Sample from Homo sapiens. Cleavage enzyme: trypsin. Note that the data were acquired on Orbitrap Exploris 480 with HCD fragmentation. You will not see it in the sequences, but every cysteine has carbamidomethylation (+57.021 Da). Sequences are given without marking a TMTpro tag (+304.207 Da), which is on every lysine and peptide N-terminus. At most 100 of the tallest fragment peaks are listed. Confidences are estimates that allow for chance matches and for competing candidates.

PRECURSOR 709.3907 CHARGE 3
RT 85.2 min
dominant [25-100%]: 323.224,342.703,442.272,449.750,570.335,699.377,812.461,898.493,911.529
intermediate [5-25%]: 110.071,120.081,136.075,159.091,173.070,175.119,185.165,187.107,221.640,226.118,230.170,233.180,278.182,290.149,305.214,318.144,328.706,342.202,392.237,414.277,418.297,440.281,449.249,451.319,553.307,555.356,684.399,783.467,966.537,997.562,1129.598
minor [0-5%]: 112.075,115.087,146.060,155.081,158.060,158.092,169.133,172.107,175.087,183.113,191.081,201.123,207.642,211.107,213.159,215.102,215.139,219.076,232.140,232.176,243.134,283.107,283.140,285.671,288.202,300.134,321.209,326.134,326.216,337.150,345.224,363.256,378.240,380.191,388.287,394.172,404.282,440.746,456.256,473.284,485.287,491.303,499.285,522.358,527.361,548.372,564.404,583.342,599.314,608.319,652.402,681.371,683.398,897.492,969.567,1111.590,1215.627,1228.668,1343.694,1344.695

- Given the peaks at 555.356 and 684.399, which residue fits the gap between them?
  The match is glutamate (E): gap 129.043, residue mass 129.043.

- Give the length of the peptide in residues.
  Length: 15 residues.

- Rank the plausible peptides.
  1. HLEVDVW(+31.99)VIEPQGLR, probability 90%

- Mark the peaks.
  175.119 = y1; 288.202 = y2; 345.224 = y3; 473.284 = y4; 570.335 = y5; 285.671 = y5²⁺; 699.377 = y6; 812.461 = y7; 911.529 = y8; 1129.598 = y9; 1228.668 = y10; 1343.694 = y11; 442.272 = b1; 221.640 = b1²⁺; 555.356 = b2; 278.182 = b2²⁺; 684.399 = b3; 342.703 = b3²⁺; 783.467 = b4; 392.237 = b4²⁺; 898.493 = b5; 449.750 = b5²⁺; 997.562 = b6; 499.285 = b6²⁺; 1215.627 = b7; 608.319 = b7²⁺; 158.092 = y1-NH3; 456.256 = y4-NH3; 553.307 = y5-NH3; 681.371 = y6-H2O; 1111.590 = y9-H2O; 440.746 = b5-H2O²⁺; 599.314 = b7-H2O²⁺; 414.277 = a1; 527.361 = a2; 969.567 = a6; 185.165 = internal VI-CO; 187.107 = internal VD-CO; 213.159 = internal VI; 215.102 = internal VD; 215.139 = internal LE-CO; 226.118 = internal PQ; 243.134 = internal LE; 283.140 = internal PQG; 290.149 = internal VW(+31.99)-CO; 318.144 = internal VW(+31.99); 342.202 = internal LEV; 110.071 = imm(H); 159.091 = imm(W); 305.214 = intact tag; 1344.695 = y11+i

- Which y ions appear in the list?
  y1, y2, y3, y4, y5, y6, y7, y8, y9, y10 and y11.

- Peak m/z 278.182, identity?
  m/z 278.182 is b2²⁺: the first 2 residues (HL), charge 2+.